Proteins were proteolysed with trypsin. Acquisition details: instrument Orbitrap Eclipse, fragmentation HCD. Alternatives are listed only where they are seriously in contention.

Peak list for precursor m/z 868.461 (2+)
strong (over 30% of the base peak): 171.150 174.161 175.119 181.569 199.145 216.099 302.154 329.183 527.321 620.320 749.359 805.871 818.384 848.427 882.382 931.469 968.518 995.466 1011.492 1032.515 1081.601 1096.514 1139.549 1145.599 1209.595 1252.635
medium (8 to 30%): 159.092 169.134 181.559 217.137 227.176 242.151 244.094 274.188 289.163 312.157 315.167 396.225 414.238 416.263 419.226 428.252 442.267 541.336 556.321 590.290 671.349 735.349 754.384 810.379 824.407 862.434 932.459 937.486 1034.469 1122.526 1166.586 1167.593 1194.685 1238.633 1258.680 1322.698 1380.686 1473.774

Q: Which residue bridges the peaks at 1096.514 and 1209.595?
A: The match is leucine or isoleucine (L/I): gap 113.081, residue mass 113.084.

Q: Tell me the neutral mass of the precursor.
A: Multiplying (m/z − 1.00728) by 2 gives a neutral mass of 1734.907 Da.

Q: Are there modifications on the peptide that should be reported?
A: Yes, the peptide has oxidation on M9, oxidation on M12 and acetylation on K13.

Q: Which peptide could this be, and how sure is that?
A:
1. VVSQLLTLM[Oxidation]DGM[Oxidation]K[Acetyl]AR [99%]

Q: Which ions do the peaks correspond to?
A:
1032.515 y9-CH4SO
1096.514 y9
1145.599 y10-CH4SO
1209.595 y10
329.183 int. SQL
171.150 a2
199.145 b2
931.469 y8-CH4SO
818.384 y7-CH4SO
175.119 y1
995.466 y8
882.382 y7
527.321 b5
620.320 y5
1258.680 y11-CH4SO
428.252 int. VSQL
735.349 y6
556.321 y5-CH4SO
414.238 b4
315.167 int. VSQ
442.267 int. SQLL
671.349 y6-CH4SO
1473.774 y13-CH4SO
416.263 y3
396.225 b4-H2O

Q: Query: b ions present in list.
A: b2, b4 and b5.

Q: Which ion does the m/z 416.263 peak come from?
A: The identity of the m/z 416.263 peak is y3: the last 3 residues (KAR), charge 1+.